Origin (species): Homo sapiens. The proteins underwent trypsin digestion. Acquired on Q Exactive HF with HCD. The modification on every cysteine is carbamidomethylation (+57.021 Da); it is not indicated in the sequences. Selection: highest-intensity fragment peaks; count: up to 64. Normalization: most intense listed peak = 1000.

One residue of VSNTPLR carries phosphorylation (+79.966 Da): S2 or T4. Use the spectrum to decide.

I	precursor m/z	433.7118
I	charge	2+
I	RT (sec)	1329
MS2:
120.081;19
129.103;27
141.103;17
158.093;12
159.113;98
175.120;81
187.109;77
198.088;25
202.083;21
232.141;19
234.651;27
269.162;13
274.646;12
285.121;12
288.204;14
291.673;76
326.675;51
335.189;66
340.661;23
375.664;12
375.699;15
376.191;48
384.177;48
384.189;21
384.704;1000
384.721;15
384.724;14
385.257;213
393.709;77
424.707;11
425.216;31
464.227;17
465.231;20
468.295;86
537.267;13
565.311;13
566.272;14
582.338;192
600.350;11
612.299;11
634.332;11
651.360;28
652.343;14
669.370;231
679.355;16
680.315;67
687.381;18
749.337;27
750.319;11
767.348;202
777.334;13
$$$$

b2+ at 187.109, y5++ at 340.661 and y5+ at 680.315 will fit T4 but will not fit S2. The modification is assigned to T4: VSNT(ph)PLR.

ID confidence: secure
Interpreted peaks:
669.37,y6-H3PO4+
385.26,y3+
767.35,y6+
582.34,y5-H3PO4+
159.11,a2+
468.30,y4-H3PO4+
175.12,y1+
187.11,b2+
291.67,y5-H3PO4++
680.32,y5+
335.19,y6-H3PO4++
384.18,y6++
749.34,y6-H2O+
234.65,y4-H3PO4++
340.66,y5++
384.19,b4-H3PO4+
202.08,SN internal
384.72,precursor-H3PO4++
288.20,y2+
566.27,y4+
375.66,y6-NH3++
158.09,y1-NH3+
750.32,y6-NH3+
424.71,precursor-H2O++